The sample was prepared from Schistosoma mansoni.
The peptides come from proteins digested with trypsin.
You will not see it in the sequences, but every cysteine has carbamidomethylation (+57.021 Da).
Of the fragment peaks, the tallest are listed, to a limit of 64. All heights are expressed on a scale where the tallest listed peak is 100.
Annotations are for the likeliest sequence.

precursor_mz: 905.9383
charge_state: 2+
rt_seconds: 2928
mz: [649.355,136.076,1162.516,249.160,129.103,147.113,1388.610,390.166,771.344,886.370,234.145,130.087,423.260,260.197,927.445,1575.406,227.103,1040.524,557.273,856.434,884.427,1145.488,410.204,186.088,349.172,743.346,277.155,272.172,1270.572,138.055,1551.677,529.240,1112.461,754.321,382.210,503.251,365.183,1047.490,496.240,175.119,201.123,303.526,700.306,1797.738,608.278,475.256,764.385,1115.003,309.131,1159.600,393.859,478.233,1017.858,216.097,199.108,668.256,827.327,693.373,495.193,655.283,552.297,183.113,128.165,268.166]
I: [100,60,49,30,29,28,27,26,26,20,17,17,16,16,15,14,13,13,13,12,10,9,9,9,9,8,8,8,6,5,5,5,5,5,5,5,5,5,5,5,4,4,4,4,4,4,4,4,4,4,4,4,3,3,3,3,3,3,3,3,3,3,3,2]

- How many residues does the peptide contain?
  Residue count: 15.

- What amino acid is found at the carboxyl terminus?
  Lysine, i.e. K.

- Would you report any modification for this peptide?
  No reportable modification.

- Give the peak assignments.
  y1 +K at 147.113, y2 +L at 260.197, y3 +Y at 423.260, y4 +E at 552.297, y5 +P at 649.355, y6 +D at 764.385, y7 +Y at 927.445, y8 +I at 1040.524, b2 +YL at 277.155, b7 at 771.344, b8 +I at 884.427, b9 +Y at 1047.490, b10 +D at 1162.516, b12 +PE at 1388.610, b13 +Y at 1551.677, y1-H2O at 129.103, y1-NH3 at 130.087, b7-NH3 at 754.321, b10-NH3 at 1145.488, a2 at 249.160, a7 at 743.346, a8 at 856.434, internal PE-CO at 199.108, internal PE at 227.103, internal GNH at 309.131, internal PEY at 390.166, internal PEYL at 503.251, internal HIYD at 529.240, immonium Y at 136.076

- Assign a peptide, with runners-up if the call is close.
  YLGEGNHIYDPEYLK [secure, 99%]

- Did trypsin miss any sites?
  No site was missed.